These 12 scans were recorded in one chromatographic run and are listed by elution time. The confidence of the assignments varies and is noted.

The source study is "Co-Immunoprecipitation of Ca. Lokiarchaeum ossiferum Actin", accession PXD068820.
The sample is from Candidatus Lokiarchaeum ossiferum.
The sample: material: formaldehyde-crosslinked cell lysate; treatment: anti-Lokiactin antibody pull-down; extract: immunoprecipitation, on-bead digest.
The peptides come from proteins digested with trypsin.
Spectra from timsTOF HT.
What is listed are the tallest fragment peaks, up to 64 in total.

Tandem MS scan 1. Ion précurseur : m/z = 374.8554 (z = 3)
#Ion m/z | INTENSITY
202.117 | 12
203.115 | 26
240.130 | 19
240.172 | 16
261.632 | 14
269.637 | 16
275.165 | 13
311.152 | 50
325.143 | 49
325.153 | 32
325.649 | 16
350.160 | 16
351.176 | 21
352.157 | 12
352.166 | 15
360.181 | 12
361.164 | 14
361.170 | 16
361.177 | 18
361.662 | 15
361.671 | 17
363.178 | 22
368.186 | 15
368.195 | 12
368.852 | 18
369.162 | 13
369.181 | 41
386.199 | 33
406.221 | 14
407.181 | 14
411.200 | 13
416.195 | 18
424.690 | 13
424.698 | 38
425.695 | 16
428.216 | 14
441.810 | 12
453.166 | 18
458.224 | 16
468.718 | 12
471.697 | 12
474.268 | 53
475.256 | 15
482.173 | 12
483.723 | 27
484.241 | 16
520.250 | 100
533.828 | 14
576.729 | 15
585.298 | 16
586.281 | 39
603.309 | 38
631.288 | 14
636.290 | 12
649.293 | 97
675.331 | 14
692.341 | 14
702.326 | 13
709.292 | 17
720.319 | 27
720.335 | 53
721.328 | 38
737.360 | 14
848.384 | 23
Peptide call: unassigned

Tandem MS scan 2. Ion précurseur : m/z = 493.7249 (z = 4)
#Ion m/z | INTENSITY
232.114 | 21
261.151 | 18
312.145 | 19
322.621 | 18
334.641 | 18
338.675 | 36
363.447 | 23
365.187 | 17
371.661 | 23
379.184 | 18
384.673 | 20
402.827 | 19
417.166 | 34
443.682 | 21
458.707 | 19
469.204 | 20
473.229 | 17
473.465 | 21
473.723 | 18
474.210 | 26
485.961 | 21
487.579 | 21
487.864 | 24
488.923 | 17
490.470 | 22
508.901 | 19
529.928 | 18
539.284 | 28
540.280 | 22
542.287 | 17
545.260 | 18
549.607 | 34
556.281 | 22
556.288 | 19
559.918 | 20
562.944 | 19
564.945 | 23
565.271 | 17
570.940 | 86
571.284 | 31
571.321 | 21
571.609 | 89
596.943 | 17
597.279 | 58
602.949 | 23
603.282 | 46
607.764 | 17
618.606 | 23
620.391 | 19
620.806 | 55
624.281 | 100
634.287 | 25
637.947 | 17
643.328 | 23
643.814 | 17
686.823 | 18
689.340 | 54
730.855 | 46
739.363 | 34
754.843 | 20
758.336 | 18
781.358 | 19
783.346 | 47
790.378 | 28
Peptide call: TC(+57.02)SVM(+15.99)HEALHNHYTQK
Estimated confidence: 95%
Modifications: carbamidomethylation on C2 and oxidation on M5
Molecular formula: C82H126N26O27S2
Monoisotopic mass: 1970.8727 Da
Interpreted peaks: 338.675 (y(5)^2) | 508.901 (y(12)^3) | 539.284 (y(4)) | 556.288 (y(9)^2) | 570.940 (y(14)^3) | 620.806 (y(10)^2) | 624.281 (y(15)^3) | 689.340 (y(11)^2) | 790.378 (y(6))

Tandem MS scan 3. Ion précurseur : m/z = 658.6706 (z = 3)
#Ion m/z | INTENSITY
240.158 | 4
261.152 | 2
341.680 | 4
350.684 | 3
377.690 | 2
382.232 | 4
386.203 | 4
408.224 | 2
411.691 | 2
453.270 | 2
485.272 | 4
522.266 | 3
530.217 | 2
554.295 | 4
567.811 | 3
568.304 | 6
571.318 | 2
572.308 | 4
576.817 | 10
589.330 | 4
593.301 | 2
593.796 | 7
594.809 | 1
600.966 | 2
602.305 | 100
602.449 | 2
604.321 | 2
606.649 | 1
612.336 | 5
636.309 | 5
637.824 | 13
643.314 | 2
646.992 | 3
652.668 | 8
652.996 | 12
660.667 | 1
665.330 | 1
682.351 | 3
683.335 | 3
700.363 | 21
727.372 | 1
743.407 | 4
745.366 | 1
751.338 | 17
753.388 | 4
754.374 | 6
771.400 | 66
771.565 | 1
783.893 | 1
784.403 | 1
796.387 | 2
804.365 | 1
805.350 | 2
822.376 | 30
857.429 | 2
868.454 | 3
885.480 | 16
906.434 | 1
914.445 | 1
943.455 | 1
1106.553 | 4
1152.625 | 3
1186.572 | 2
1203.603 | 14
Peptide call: none found

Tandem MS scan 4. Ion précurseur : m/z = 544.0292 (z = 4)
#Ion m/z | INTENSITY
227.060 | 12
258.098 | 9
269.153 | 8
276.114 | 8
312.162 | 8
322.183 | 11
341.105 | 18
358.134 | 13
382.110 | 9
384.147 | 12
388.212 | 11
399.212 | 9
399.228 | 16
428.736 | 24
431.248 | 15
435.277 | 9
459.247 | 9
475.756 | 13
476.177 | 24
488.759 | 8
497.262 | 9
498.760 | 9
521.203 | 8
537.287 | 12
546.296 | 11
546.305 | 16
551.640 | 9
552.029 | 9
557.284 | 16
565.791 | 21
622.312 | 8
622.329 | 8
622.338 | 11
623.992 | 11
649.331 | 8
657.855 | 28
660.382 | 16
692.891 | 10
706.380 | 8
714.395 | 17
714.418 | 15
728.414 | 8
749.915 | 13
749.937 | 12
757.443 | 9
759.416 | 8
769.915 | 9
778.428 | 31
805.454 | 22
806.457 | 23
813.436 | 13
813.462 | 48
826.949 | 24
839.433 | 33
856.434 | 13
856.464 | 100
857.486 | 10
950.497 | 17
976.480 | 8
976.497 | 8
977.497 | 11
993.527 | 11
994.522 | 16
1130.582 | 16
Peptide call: DQNYPGAIAIHHPNVAEK(+43.01)R
Estimated confidence: 75%
Interpreted peaks: 341.105 (b(3)-NH3) | 358.134 (b(3)) | 388.212 (IHH internal) | 428.736 (y(7)^2) | 459.247 (AIHH internal) | 488.759 (y(8)-NH3^2) | 497.262 (y(8)^2) | 521.203 (b(4)) | 546.296 (y(4)) | 551.640 (y(15)^3) | 557.284 (y(9)-NH3^2) | 565.791 (y(9)^2) | 622.338 (y(10)^2) | 649.331 (y(11)-NH3^2) | 657.855 (y(11)^2) | 714.395 (y(12)^2) | 749.915 (y(13)^2) | 759.416 (y(6)) | 769.915 (y(14)-NH3^2) | 778.428 (y(14)^2) | 826.949 (y(15)^2) | 839.433 (y(7)-NH3) | 856.464 (y(7)) | 976.497 (y(8)-NH3) | 993.527 (y(8)) | 1130.582 (y(9))

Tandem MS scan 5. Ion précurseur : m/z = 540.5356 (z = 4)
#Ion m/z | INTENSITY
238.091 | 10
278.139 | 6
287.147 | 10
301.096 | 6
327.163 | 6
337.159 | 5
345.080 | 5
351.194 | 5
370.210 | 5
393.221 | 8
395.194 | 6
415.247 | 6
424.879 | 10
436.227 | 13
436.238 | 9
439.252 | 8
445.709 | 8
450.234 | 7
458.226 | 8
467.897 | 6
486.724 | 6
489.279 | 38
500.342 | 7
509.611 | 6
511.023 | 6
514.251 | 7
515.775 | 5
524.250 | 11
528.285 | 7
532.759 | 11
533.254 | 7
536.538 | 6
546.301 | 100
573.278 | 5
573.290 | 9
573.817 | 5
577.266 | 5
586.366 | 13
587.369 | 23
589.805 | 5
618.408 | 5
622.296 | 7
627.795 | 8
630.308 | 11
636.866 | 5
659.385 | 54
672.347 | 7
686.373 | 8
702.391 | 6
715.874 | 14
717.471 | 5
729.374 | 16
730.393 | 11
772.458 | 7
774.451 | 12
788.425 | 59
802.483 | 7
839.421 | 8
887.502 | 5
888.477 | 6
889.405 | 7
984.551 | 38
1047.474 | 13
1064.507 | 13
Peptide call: (+43.01)-GHVVHGVC(+57.02)TGKPVEIGGSLGR
Estimated confidence: 85%
Modifications: carbamylation on the N-terminus and carbamidomethylation on C8
Molecular formula: C91H151N31O28S
Monoisotopic mass: 2158.1066 Da
Protein: Glutamate dehydrogenase (NEF87_004432, A0ABY6HZ48)
Interpreted peaks: 238.091 (b(2)) | 278.139 (b(5)-H2O^2) | 287.147 (b(5)^2) | 337.159 (b(3)) | 393.221 (VVHG internal) | 424.879 (b(12)^3) | 436.227 (b(4)) | 439.252 (PVEI internal) | 486.724 (b(9)-H2O^2) | 489.279 (y(5)) | 524.250 (b(10)^2) | 528.285 (y(6)-H2O) | 546.301 (y(6)) | 573.290 (b(5)) | 630.308 (b(6)) | 659.385 (y(7)) | 715.874 (y(14)^2) | 729.374 (b(7)) | 788.425 (y(8)) | 887.502 (y(9)) | 889.405 (b(8)) | 984.551 (y(10)) | 1047.474 (b(10))

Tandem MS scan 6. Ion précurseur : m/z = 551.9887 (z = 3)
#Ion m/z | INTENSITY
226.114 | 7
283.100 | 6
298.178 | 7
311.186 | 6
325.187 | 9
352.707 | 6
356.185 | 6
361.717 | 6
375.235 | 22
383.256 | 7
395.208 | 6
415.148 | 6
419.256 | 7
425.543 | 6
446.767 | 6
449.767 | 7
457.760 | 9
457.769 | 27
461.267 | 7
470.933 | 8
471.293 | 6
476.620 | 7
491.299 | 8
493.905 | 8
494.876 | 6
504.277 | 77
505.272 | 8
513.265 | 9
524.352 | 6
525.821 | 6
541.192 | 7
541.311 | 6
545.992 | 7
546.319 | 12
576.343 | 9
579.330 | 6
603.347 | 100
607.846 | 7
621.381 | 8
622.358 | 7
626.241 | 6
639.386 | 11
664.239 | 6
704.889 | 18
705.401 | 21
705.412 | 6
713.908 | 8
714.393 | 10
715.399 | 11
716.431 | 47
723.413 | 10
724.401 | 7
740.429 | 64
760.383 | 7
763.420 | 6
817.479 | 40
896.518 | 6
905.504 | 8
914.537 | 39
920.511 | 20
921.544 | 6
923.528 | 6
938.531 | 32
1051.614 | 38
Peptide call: KVPQVSTPTLVEVSR(+14.02)
Estimated confidence: 75%
Next best: KVPQVSTPTLVE(+14.02)VSR (10%)
Too few site-determining ions to place the modification firmly.
Interpreted peaks (first sequence): 311.186 (b(6)-H2O^2) | 325.187 (VPQ internal) | 361.717 (b(7)-H2O^2) | 375.235 (y(3)) | 457.769 (y(8)^2) | 504.277 (y(4)) | 513.265 (PQVST internal) | 545.992 (prec-H2O^3) | 546.319 (prec-NH3^3) | 603.347 (y(5)) | 622.358 (b(6)-NH3) | 639.386 (b(6)) | 704.889 (y(13)-H2O^2) | 716.431 (y(6)) | 723.413 (b(7)-NH3) | 740.429 (b(7)) | 817.479 (y(7)) | 896.518 (y(8)-H2O) | 914.537 (y(8)) | 920.511 (b(9)-H2O) | 938.531 (b(9)) | 1051.614 (b(10))

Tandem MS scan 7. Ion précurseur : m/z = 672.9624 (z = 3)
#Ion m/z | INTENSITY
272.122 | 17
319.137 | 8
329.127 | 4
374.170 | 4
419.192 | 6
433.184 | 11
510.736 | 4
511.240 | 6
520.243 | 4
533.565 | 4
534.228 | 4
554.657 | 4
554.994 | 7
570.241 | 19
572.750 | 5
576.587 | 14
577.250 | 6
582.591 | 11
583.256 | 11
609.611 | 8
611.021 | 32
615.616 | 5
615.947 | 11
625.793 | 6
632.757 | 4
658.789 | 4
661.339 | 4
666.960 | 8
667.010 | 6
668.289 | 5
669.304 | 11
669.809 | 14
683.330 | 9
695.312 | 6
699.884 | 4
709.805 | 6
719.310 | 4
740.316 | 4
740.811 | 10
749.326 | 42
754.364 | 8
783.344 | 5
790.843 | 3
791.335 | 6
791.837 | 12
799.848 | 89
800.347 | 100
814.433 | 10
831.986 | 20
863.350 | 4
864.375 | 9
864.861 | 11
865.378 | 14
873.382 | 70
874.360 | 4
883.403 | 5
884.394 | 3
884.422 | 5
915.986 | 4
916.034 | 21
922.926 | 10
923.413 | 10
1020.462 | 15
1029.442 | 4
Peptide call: GDVFTC(+57.02)SVMHEALHNHY
Estimated confidence: 99%
Modifications: carbamidomethylation on C6
Molecular formula: C87H125N25O27S2
Monoisotopic mass: 2015.8618 Da
Interpreted peaks: 272.122 (b(3)) | 319.137 (y(2)) | 419.192 (b(4)) | 433.184 (y(3)) | 510.736 (y(8)^2) | 520.243 (b(5)) | 570.241 (y(4)) | 582.591 (y(14)^3) | 615.616 (y(15)^3) | 625.793 (y(10)^2) | 666.960 (prec-H2O^3) | 669.304 (y(11)^2) | 669.809 (y(11)^2 M+1) | 683.330 (y(5)) | 740.316 (y(12)-H2O^2) | 740.811 (y(12)-NH3^2) | 749.326 (y(12)^2) | 754.364 (y(6)) | 790.843 (y(13)-H2O^2) | 791.335 (y(13)-NH3^2) | 799.848 (y(13)^2) | 800.347 (y(13)^2 M+1) | 864.375 (y(14)-H2O^2) | 864.861 (y(14)-NH3^2) | 873.382 (y(14)^2) | 883.403 (y(7)) | 922.926 (y(15)^2) | 1020.462 (y(8))

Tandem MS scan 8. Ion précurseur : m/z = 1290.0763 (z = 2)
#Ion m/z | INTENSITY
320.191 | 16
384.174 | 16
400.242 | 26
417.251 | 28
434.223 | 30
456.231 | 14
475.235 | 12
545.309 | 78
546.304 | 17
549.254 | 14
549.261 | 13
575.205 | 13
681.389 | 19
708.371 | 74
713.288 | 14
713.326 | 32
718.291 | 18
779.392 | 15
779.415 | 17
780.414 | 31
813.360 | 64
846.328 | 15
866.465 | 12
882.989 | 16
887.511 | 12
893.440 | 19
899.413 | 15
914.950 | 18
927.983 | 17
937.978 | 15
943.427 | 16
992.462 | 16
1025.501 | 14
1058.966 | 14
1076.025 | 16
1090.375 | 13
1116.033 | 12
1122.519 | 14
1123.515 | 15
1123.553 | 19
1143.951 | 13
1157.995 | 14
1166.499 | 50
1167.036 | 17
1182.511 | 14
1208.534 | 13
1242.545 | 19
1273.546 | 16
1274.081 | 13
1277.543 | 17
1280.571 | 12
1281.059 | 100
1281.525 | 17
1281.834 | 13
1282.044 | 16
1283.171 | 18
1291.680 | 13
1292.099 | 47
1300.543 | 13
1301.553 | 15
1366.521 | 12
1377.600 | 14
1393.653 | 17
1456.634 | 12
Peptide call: VFK(+43.01)QYANDNGVDGEWTYDDATK
Estimated confidence: 25%
Next best: (+43.01)-VFKQYANDNGVDGEWTYDDATK (15%)
Too few site-determining ions to place the modification firmly.
Interpreted peaks (first sequence): 434.223 (y(4)) | 546.304 (b(4)) | 549.254 (y(5)) | 780.414 (b(6)) | 813.360 (y(7)) | 992.462 (b(8)-NH3) | 1123.515 (b(9)) | 1157.995 (b(20)-NH3^2) | 1166.499 (b(20)^2) | 1281.059 (prec-H2O^2) | 1300.543 (y(11)) | 1301.553 (y(11) M+1) | 1377.600 (b(12)-NH3) | 1456.634 (y(13))

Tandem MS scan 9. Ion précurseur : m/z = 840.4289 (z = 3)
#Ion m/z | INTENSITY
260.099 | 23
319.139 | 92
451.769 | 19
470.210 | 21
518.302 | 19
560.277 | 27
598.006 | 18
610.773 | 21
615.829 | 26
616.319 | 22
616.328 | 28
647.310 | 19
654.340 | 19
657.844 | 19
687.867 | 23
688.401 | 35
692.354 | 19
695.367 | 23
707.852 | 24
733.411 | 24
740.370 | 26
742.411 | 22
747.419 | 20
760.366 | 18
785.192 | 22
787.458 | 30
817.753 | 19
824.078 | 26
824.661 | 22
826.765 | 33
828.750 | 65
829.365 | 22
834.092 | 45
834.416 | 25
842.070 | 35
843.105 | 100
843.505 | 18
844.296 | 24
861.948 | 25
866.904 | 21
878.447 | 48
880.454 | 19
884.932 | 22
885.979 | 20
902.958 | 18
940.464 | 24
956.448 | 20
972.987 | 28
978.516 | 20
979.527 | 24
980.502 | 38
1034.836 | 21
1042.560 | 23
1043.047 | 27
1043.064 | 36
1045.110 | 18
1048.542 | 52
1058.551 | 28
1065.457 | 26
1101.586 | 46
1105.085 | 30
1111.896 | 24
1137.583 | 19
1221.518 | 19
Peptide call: NGFIQSLKDDPSQSTNVLGEAKK(+43.01)
Estimated confidence: 35%
Interpreted peaks: 319.139 (b(3)) | 518.302 (y(4)) | 560.277 (b(5)) | 647.310 (b(6)) | 688.401 (y(6)) | 692.354 (y(13)-H2O^2) | 787.458 (y(7)) | 834.416 (prec-H2O^3) | 866.904 (b(16)^2) | 880.454 (y(16)^2) | 972.987 (b(18)^2) | 980.502 (y(18)^2)

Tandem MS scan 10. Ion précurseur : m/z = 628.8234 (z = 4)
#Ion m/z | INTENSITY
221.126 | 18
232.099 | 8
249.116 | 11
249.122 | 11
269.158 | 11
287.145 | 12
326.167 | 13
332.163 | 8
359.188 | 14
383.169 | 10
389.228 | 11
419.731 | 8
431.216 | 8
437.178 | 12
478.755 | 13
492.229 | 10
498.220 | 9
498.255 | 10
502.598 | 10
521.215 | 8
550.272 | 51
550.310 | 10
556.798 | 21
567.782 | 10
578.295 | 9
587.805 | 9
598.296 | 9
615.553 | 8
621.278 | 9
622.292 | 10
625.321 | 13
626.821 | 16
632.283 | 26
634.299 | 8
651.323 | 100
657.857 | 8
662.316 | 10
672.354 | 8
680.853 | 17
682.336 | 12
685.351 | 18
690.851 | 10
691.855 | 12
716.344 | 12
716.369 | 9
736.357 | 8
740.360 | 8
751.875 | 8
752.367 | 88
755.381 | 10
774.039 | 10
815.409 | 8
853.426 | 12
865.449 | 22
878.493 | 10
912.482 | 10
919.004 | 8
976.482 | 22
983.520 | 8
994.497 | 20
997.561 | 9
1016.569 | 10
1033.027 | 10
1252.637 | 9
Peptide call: TFTVTEKPEVIDASELTPAVTTY
Estimated confidence: 90%
Modifications: none
Molecular formula: C113H178N24O40
Monoisotopic mass: 2511.2632 Da
Protein: Immunoglobulin G-binding protein G (spg, P06654)
Interpreted peaks: 221.126 (a(2)) | 249.122 (b(2)) | 326.167 (PEV internal) | 332.163 (b(3)-H2O) | 359.188 (TEK internal) | 550.272 (b(5)) | 651.323 (y(6)) | 680.853 (b(12)^2) | 716.369 (b(13)^2) | 752.367 (y(7)) | 815.409 (b(15)-H2O^2) | 865.449 (y(8)) | 976.482 (y(9)-H2O) | 994.497 (y(9))

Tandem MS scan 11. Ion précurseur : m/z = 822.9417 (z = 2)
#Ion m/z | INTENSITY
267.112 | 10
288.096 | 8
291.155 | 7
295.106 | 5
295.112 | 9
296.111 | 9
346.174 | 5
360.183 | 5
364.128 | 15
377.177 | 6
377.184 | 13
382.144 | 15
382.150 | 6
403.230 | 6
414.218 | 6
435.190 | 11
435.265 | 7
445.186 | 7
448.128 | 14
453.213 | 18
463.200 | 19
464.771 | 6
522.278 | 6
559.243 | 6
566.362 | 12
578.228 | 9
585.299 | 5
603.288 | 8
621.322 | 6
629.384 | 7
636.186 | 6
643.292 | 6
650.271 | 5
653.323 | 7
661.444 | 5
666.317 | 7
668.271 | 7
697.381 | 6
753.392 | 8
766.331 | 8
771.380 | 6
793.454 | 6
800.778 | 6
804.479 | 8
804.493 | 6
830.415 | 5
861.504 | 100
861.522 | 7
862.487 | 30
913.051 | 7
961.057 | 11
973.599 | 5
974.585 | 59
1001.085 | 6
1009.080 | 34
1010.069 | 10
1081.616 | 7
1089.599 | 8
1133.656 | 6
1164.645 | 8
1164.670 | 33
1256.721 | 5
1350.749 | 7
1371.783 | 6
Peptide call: MYSVW(+3.99)IGGSILSSLK
Estimated confidence: 40%
Interpreted peaks: 267.112 (a(2)) | 295.112 (b(2)) | 364.128 (b(3)-H2O) | 377.184 (SVW(+3.99) internal) | 382.144 (b(3)) | 463.200 (b(4)-H2O) | 804.479 (y(8)) | 861.504 (y(9)) | 974.585 (y(10)) | 1164.670 (y(11)) | 1350.749 (y(13))

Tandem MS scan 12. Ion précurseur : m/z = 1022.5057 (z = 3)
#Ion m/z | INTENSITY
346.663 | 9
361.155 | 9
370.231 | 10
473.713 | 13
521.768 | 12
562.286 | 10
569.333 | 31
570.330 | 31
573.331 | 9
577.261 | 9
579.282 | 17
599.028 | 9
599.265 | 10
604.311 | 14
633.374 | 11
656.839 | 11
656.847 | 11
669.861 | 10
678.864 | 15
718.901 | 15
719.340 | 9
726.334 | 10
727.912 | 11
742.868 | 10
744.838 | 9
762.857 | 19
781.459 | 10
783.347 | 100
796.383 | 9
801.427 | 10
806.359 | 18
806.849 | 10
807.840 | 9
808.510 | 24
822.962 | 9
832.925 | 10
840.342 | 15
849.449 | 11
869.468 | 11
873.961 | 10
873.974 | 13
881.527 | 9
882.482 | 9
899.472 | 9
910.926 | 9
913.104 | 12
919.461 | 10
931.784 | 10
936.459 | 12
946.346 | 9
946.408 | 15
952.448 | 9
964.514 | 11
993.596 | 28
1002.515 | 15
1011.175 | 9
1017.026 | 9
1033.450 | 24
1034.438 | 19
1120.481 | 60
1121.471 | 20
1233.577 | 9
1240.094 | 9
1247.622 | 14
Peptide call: LVTPTPGLTLTC(+57.02)TVSGFSLSSYDM(+15.99)GW(+3.99)VR
Estimated confidence: 35%
Interpreted peaks: 361.155 (C(+57.02)TV internal) | 473.713 (y(7)^2) | 762.857 (y(13)^2) | 783.347 (y(6)) | 806.359 (y(14)^2) | 946.408 (y(7)) | 993.596 (b(10)) | 1033.450 (y(8)) | 1120.481 (y(9)) | 1233.577 (y(10))